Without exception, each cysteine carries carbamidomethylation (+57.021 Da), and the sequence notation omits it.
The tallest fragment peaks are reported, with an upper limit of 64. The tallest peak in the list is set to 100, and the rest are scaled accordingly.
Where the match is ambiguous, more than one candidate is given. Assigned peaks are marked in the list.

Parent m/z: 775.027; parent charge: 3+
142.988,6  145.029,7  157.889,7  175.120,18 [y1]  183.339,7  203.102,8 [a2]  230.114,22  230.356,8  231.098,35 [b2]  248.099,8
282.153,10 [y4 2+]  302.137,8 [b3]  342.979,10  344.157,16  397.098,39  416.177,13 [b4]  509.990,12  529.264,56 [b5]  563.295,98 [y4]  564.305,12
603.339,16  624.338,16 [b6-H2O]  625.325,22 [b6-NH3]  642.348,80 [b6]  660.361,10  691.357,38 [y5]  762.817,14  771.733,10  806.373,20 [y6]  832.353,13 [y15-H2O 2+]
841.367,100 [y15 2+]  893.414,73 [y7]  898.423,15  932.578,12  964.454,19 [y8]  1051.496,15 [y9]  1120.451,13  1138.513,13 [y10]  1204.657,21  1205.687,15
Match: TEANILPEETSSSASDQPYQR (0.99)
Mods: none
Formula: C96H151N27O40
Monoisotopic mass: 2322.0612 Da
Bond coverage: 13 of 20
Source protein: Zinc finger protein 264 (ZNF264, O43296)
Protein's organism: Homo sapiens

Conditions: The biological source of the sample is Homo sapiens. For these spectra the fragmentation method was HCD.